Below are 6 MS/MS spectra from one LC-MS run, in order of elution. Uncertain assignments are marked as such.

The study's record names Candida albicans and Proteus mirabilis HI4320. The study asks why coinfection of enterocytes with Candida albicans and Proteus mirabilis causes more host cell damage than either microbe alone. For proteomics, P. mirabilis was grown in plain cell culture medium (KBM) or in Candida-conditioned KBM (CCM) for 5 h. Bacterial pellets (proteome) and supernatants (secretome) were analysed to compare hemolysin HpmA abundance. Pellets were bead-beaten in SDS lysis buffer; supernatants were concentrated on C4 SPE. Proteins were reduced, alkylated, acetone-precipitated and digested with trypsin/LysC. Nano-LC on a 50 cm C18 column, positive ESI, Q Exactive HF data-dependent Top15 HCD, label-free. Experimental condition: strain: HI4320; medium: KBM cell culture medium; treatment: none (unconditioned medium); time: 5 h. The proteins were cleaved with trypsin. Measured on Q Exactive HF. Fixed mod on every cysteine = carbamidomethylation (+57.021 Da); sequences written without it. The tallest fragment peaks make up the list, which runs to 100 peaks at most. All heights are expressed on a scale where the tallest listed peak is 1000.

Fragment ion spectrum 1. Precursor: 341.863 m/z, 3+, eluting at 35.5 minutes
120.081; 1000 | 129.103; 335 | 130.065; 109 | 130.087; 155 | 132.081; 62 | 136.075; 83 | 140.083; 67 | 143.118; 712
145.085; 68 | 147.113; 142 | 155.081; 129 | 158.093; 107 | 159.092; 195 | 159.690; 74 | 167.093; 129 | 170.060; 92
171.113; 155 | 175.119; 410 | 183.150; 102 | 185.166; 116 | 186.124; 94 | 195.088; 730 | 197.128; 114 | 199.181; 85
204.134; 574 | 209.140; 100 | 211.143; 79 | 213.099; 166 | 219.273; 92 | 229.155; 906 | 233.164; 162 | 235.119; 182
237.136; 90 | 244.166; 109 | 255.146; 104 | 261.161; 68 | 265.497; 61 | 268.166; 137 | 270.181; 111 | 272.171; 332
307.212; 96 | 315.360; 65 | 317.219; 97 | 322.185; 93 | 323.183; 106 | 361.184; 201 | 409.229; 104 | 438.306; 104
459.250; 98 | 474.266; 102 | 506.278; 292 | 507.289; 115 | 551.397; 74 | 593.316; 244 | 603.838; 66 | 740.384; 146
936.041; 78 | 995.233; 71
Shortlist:
  GIIFSPHPR (99%)
Formula: C48H74N14O11; Calculated monoisotopic mass: 1022.5661 Da; Protein: Aldehyde-alcohol dehydrogenase (adhE, B4EXR9); Protein's organism: Proteus mirabilis
Marked peaks: [(120.08, "immonium F"), (143.12, "a2"), (158.09, "y1-NH3"), (171.11, "b2"), (175.12, "y1"), (255.15, "y2-NH3"), (272.17, "y2"), (409.23, "y3"), (506.28, "y4"), (593.32, "y5"), (740.38, "y6")]

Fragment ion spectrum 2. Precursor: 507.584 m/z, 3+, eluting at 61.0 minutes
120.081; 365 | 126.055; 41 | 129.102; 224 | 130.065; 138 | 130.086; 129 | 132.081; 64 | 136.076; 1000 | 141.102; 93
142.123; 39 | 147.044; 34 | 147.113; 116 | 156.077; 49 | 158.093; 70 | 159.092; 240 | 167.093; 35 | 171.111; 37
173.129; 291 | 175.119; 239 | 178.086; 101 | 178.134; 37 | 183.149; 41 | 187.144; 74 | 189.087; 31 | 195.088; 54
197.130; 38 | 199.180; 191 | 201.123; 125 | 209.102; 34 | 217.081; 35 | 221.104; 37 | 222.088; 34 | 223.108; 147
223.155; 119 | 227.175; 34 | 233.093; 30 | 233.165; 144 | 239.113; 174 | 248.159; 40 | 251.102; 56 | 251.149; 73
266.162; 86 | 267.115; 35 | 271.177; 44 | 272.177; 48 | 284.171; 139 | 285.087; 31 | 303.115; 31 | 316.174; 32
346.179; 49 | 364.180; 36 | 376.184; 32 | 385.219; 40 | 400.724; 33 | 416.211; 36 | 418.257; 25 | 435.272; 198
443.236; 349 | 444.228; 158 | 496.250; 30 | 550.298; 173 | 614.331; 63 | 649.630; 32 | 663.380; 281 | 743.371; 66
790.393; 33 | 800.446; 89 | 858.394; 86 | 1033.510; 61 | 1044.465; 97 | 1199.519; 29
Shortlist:
  YSIIWDETQTHK (99%)
Formula: C69H101N17O22; Calculated monoisotopic mass: 1519.7307 Da; Protein: UPF0227 protein PMI0874 (PMI0874, B4EVE8); Protein's organism: Proteus mirabilis
Marked peaks: [(129.10, "y1-H2O"), (130.09, "y1-NH3"), (136.08, "immonium Y"), (147.11, "y1"), (159.09, "immonium W"), (223.11, "a2"), (233.09, "b2-H2O"), (251.10, "b2"), (266.16, "y2-H2O"), (284.17, "y2"), (346.18, "b3-H2O"), (385.22, "y3"), (496.25, "y4-NH3"), (614.33, "y5"), (743.37, "y6"), (858.39, "y7"), (1044.47, "y8")]

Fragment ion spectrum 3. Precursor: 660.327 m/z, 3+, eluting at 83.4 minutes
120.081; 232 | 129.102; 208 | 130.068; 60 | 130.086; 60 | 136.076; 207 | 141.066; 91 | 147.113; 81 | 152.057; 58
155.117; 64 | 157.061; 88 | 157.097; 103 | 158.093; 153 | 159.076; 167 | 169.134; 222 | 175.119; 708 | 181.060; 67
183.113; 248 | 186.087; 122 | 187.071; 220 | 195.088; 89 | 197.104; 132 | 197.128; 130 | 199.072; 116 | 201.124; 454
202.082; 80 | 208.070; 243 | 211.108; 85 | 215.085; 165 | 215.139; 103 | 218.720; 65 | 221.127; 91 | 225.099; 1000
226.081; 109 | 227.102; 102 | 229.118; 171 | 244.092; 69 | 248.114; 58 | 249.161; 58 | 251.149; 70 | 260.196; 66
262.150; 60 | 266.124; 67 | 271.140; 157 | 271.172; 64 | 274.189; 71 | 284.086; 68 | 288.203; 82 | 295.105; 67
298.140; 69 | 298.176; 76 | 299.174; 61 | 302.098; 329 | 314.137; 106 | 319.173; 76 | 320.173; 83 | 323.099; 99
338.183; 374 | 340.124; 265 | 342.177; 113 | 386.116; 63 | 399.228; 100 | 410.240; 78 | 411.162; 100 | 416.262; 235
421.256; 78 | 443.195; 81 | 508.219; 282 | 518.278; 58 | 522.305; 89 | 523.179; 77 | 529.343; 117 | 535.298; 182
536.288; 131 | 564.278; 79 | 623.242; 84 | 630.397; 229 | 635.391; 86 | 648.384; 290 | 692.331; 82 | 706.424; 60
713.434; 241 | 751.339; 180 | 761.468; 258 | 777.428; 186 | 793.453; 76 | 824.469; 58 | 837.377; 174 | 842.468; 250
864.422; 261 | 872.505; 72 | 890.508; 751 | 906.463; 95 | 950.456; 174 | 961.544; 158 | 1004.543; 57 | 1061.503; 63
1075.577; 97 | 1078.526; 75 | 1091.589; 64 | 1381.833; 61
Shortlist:
  SHLPESLHQLTIDMSDR (99%)
Formula: C83H135N25O29S; Calculated monoisotopic mass: 1977.9578 Da; Protein: Catalase (katA, P42321); Protein's organism: Proteus mirabilis
Marked peaks: [(158.09, "y1-NH3"), (175.12, "y1"), (197.10, "a2"), (225.10, "b2"), (314.14, "internal PES"), (320.17, "b3-H2O"), (338.18, "b3"), (508.22, "y4"), (564.28, "b5"), (623.24, "y5"), (837.38, "y7"), (950.46, "y8"), (1061.50, "y9-NH3"), (1078.53, "y9")]

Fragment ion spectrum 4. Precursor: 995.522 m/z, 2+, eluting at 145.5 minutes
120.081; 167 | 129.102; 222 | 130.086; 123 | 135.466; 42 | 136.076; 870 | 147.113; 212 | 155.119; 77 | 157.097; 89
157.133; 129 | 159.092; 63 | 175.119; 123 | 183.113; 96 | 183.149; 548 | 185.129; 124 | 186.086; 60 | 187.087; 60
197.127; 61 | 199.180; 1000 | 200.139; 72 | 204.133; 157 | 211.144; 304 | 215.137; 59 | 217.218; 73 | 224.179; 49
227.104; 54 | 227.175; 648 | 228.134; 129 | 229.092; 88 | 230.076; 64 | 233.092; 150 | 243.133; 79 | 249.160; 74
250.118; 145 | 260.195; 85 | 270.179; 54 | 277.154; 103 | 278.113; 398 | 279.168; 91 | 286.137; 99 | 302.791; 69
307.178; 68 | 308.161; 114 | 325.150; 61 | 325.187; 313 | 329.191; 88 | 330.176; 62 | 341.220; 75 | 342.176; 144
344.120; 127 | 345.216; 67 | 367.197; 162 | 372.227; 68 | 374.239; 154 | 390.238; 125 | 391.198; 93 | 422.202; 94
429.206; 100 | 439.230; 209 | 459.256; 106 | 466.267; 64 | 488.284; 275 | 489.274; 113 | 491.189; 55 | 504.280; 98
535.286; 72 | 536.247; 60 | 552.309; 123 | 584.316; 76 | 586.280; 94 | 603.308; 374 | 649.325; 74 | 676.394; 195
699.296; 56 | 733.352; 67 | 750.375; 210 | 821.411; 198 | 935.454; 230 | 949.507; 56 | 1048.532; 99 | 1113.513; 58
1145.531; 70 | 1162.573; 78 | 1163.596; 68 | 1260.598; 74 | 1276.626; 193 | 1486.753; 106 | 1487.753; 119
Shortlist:
  LIYNPINNLNAFN[Deamidated]NNIK (50%)
  LIYNPINNLNAFNN[Deamidated]NIK (45%)
The site of the modification is ambiguous.
Protein: Glycosyl transferase (PMI3191, B4F147); Protein's organism: Proteus mirabilis
Marked peaks (first sequence): [(120.08, "immonium F"), (129.10, "y1-H2O"), (130.09, "y1-NH3"), (136.08, "immonium Y"), (147.11, "y1"), (183.15, "internal PI-CO"), (186.09, "internal NA"), (199.18, "a2"), (200.14, "internal IN-CO"), (211.14, "internal PI"), (227.18, "b2"), (228.13, "internal IN"), (229.09, "internal NN"), (230.08, "internal N[Deamidated]N"), (249.16, "internal IY-CO"), (250.12, "internal YN-CO"), (260.20, "y2"), (277.15, "internal IY"), (278.11, "internal YN"), (325.19, "internal NPI"), (342.18, "internal INN"), (344.12, "internal N[Deamidated]NN"), (372.23, "b3-H2O"), (374.24, "y3"), (390.24, "b3"), (391.20, "internal IYN"), (439.23, "internal NPIN"), (488.28, "y4"), (491.19, "internal FN[Deamidated]NN"), (504.28, "b4"), (552.31, "internal PINNL"), (586.28, "y5-NH3"), (603.31, "y5"), (733.35, "y6-NH3"), (750.38, "y6"), (821.41, "y7"), (935.45, "y8"), (1048.53, "y9"), (1162.57, "y10"), (1276.63, "y11"), (1486.75, "y13"), (1487.75, "y13 M+1")]

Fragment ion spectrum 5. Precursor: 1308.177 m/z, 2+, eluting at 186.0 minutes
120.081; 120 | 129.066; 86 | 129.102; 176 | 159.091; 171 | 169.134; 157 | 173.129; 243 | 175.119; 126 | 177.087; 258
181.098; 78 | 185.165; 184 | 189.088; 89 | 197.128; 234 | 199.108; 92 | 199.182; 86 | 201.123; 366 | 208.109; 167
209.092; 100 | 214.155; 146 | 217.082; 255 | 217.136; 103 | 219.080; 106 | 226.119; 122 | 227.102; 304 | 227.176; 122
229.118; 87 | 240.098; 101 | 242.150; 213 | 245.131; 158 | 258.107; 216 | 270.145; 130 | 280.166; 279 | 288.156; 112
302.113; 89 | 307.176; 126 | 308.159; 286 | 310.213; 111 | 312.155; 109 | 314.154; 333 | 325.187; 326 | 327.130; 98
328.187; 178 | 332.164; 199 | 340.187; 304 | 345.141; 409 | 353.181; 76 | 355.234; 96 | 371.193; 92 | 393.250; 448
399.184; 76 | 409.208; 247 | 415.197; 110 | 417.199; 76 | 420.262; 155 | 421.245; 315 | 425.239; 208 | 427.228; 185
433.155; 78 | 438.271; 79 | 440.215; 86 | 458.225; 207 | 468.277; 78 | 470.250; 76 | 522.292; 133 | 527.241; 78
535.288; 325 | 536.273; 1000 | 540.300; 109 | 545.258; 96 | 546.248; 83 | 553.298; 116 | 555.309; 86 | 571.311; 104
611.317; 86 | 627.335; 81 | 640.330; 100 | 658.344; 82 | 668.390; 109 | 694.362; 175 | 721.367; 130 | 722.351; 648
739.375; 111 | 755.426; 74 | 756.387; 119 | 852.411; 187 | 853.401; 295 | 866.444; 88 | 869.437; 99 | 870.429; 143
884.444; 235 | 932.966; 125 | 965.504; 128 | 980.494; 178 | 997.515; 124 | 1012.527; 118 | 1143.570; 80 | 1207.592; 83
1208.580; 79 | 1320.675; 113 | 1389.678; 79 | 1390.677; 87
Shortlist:
  QPVIDWMKPELSLSEQILMSLSA (90%)
Formula: C117H191N27O36S2; Calculated monoisotopic mass: 2614.3386 Da; Protein: Protease IV (Signal peptide peptidase) (sppA, B4EXT2); Protein's organism: Proteus mirabilis
Marked peaks: [(159.09, "immonium W"), (177.09, "y2"), (208.11, "b2-H2O"), (209.09, "b2-NH3"), (226.12, "b2"), (270.15, "internal SLS-H2O"), (288.16, "internal SLS"), (307.18, "b3-H2O"), (308.16, "b3-NH3"), (310.21, "internal PVI"), (314.15, "internal LMS-H2O"), (325.19, "b3"), (327.13, "internal SEQ-H2O"), (328.19, "internal VID"), (332.16, "internal LMS"), (340.19, "internal PEL"), (345.14, "internal SEQ"), (353.18, "internal EQI-H2O"), (355.23, "internal QIL"), (371.19, "internal EQI"), (415.20, "internal IDW"), (417.20, "internal SLSE"), (420.26, "b4-H2O"), (421.25, "b4-NH3"), (425.24, "internal PVID"), (433.16, "internal DWM"), (438.27, "b4"), (458.23, "internal LSEQ"), (535.29, "b5-H2O"), (536.27, "b5-NH3"), (540.30, "internal PELSL"), (553.30, "b5"), (611.32, "internal PVIDW"), (627.34, "internal PELSLS"), (721.37, "b6-H2O"), (722.35, "b6-NH3"), (739.38, "b6"), (852.41, "b7-H2O"), (932.97, "b16-NH3++"), (980.49, "b8-H2O"), (1207.59, "b10-NH3"), (1320.68, "b11-NH3")]

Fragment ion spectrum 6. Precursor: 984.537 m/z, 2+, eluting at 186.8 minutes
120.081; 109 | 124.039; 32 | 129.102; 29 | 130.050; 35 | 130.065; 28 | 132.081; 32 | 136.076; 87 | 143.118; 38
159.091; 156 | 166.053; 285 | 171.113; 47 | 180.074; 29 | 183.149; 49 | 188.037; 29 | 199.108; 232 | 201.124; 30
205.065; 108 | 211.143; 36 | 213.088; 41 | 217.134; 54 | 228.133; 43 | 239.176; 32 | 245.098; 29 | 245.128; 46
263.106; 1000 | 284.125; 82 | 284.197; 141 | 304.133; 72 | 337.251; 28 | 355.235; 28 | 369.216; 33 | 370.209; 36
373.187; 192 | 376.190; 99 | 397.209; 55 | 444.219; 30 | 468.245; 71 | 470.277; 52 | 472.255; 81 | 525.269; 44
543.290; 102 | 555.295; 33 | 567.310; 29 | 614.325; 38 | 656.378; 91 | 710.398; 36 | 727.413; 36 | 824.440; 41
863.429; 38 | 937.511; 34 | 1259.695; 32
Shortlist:
  GIIWPDAIAPFQVAILPM[Oxidation] (75%)
Marked peaks: [(120.08, "immonium F"), (143.12, "a2"), (159.09, "immonium W"), (166.05, "y1"), (171.11, "b2"), (183.15, "internal LP-CO"), (199.11, "y2-CH4SO"), (211.14, "internal LP"), (213.09, "internal PD"), (217.13, "internal PF-CO"), (228.13, "internal QV"), (245.10, "y2-H2O"), (245.13, "internal PF"), (263.11, "y2"), (284.13, "internal PDA"), (284.20, "b3"), (373.19, "internal PFQ"), (376.19, "y3"), (397.21, "internal PDAI"), (468.25, "internal PDAIA"), (470.28, "b4"), (472.26, "internal PFQV"), (543.29, "internal PFQVA"), (656.38, "internal PFQVAI"), (937.51, "b9")]